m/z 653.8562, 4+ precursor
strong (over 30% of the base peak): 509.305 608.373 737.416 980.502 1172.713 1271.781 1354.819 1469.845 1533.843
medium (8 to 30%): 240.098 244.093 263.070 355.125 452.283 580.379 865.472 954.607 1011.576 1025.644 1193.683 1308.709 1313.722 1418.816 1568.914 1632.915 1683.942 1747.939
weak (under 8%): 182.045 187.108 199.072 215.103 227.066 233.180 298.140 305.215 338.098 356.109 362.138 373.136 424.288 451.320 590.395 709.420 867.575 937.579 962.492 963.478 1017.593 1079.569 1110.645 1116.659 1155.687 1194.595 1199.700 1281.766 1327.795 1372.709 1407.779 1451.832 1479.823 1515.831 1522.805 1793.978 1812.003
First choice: (tmtpro)-FGVEQDVDM(ox)VFASFIRK(tmtpro)
Estimated confidence: almost certain
PTMs: a TMTpro tag on the N-terminus, oxidation on M9 and a TMTpro tag on K17; Monoisotopic mass: 2611.3965 Da; Error: -0.3 ppm; Bond coverage: 14 of 16; Measured neutral mass: 2611.396 Da
Labelled peaks: 187.108 is internal DV-CO | 215.103 is internal DV | 244.093 is internal QD | 263.070 is internal DM(ox) | 305.215 is whole tag | 355.125 is internal EQD-H2O | 362.138 is internal VDM(ox) | 373.136 is internal EQD | 424.288 is a1 | 451.320 is y1 | 452.283 is b1 | 509.305 is b2 | 580.379 is a3 | 590.395 is y2-NH3 | 608.373 is b3 | 709.420 is a4 | 737.416 is b4 | 865.472 is b5 | 867.575 is y4 | 937.579 is y5-NH3 | 954.607 is y5 | 962.492 is b6-H2O | 963.478 is b6-NH3 | 980.502 is b6 | 1025.644 is y6 | 1079.569 is b7 | 1155.687 is y7-NH3 | 1172.713 is y7 | 1194.595 is b8 | 1271.781 is y8 | 1354.819 is y9-CH4SO | 1418.816 is y9 | 1469.845 is y10-CH4SO | 1515.831 is y10-H2O | 1533.843 is y10 | 1568.914 is y11-CH4SO | 1632.915 is y11 | 1683.942 is y12-CH4SO | 1747.939 is y12 | 1812.003 is y13-CH4SO

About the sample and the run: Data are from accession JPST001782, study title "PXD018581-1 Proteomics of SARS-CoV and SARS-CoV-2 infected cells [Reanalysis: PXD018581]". H1299 cells infected with SARS-CoV or SARS-CoV-2 or uninfected; TMT-labelled proteome and phosphopeptide-enriched samples analysed on a Q Exactive HF-X; reanalysed with MaxQuant. Experimental condition: organism: Homo sapiens; strain: H1299; material: cells. Protease used: trypsin. The experiment used Q Exactive HF-X as its mass spectrometer.